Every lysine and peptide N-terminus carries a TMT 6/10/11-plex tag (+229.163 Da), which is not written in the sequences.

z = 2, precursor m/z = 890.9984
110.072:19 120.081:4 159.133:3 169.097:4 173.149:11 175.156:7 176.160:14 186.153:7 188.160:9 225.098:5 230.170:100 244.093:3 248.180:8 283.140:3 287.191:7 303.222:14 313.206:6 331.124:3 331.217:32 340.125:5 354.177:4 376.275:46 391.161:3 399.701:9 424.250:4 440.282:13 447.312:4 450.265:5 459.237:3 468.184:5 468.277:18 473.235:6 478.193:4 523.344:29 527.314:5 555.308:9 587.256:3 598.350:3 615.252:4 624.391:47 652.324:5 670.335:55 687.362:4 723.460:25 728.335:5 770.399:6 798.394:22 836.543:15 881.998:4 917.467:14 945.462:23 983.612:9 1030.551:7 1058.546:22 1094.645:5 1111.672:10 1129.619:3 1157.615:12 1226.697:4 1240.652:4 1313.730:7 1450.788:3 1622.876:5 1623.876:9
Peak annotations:
110.072,immonium H
120.081,immonium F
225.098,internal-HS
230.170,whole tag
244.093,internal-DQ
303.222,a1
331.124,internal-SDQ
331.217,b1
340.125,internal-HSD
376.275,y1
391.161,internal-DQF
399.701,b5^2+
440.282,a2
450.265,b2-H2O
468.184,internal-HSDQ
468.277,b2
473.235,b6^2+
478.193,internal-SDQF
523.344,y2
527.314,a3
555.308,b3
624.391,y3
652.324,b4-H2O
670.335,b4
723.460,y4
770.399,a5
798.394,b5
836.543,y5
881.998,prec-H2O^2+
917.467,a6
945.462,b6
983.612,y6
1030.551,a7
1058.546,b7
1094.645,y7-NH3
1111.672,y7
1129.619,a8
1157.615,b8
1226.697,y8
1240.652,b9-H2O
1313.730,y9
1450.788,y10
Potential peptides:
  THSDQFLVTFK - 99%
Mods: only the fixed ones | Elemental formula: C77[13C]8H131N17[15N]2O22 | Monoisotopic mass: 1779.9925 Da | Precursor error: -5.8 ppm | Neutral mass: 1779.982 Da | Order not shown by the fragments: none

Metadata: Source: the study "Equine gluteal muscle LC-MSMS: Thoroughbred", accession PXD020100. The sample is from Equus caballus. Sample details: strain: Thoroughbred; material: gluteus medius muscle; mixed groups: 5 RER-susceptible and 5 control horses in one TMT11 multiplex. Protease used: trypsin. The experiment used Q Exactive HF as its mass spectrometer.